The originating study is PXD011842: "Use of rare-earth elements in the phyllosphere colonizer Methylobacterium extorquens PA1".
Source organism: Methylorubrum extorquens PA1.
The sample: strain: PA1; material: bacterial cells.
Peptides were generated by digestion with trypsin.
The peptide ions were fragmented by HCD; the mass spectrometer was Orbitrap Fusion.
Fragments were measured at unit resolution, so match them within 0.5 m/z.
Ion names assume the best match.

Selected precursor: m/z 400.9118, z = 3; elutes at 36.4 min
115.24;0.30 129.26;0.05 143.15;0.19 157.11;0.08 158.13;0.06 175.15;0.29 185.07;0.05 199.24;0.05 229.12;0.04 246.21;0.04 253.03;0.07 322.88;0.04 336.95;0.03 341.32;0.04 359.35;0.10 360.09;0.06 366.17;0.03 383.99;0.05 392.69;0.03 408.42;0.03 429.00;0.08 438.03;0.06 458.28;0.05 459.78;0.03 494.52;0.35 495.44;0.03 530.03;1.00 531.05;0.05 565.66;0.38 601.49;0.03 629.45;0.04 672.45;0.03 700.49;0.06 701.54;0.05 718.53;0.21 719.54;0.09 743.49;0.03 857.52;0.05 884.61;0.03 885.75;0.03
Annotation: 175.15 -> y1; 246.21 -> y2; 359.35 -> y3; 458.28 -> y4; 718.53 -> y6; 438.03 -> y7^2; 494.52 -> y8^2; 530.03 -> y9^2; 565.66 -> y10^2; 143.15 -> b2; 743.49 -> b7; 157.11 -> y1-H2O; 341.32 -> y3-H2O; 857.52 -> y7-NH3; 429.00 -> y7-H2O^2; 115.24 -> a2; 719.54 -> y6+i
Proposed peptides:
* AAALRPYVIAR (confidence 99%)
Calculated mass: 1199.7139 Da; Error: -0.3 ppm; Matched intensity: 78%; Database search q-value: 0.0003; Neutral mass: 1199.714 Da; Stretches of unproven order: P6-Y7